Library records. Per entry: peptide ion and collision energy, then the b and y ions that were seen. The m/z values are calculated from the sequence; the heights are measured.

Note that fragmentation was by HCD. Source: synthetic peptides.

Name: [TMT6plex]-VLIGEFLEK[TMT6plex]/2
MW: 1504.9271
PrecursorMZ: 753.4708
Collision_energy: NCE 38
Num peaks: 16
329.2386 100 b1
376.2757 49 y1
442.3227 89 b2
505.3183 26 y2
555.4067 38 b3
612.4282 10 b4
618.4024 17 y3
741.4708 23 b5
765.4708 20 y4
888.5392 13 b6
894.5134 6 y5
951.5349 37 y6
1001.6233 7 b7
1064.6189 18 y7
1130.6659 7 b8
1177.7030 22 y8

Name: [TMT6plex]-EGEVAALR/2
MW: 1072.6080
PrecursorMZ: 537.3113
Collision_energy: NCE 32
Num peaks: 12
175.1190 100 y1
288.2030 3 y2
359.2128 14 b1
416.2343 3 b2
430.2773 3 y4
529.3456 16 y5
545.2769 22 b3
644.3453 20 b4
658.3882 2 y6
715.3824 49 b5
786.4195 56 b6
899.5035 18 b7

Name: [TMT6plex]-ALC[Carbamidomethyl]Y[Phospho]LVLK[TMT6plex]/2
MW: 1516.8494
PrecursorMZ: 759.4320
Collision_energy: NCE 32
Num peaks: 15
301.2073 65 b1
376.2757 100 y1
414.2914 48 b2
489.3598 51 y2
574.3220 18 b3
588.4282 23 y3
609.3320 4 y7^2
701.5123 16 y4
817.3517 16 b4
930.4357 26 b5
944.5419 9 y5
1029.5042 38 b6
1104.5726 24 y6
1142.5883 27 b7
1217.6566 23 y7

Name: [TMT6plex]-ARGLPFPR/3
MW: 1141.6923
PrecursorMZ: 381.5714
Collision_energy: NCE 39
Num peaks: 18
175.1190 85 y1
229.1579 30 b2^2
257.6686 27 b3^2
258.6501 19 y4^2
272.1717 63 y2
301.2073 15 b1
314.2106 60 b4^2
362.7370 42 b5^2
419.2401 35 y3
421.7534 4 y7^2
436.2712 28 b6^2
514.3299 2 b3
516.2929 100 y4
627.4139 5 b4
629.3770 5 y5
686.3984 22 y6
724.4667 2 b5
871.5352 1 b6

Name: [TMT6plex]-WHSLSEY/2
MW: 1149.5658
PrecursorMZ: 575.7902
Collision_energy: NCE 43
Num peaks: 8
182.0812 47 y1
377.2159 5 b4^2
416.2495 95 b1
420.7319 10 b5^2
553.3084 100 b2
640.3405 65 b3
753.4245 8 b4
840.4565 5 b5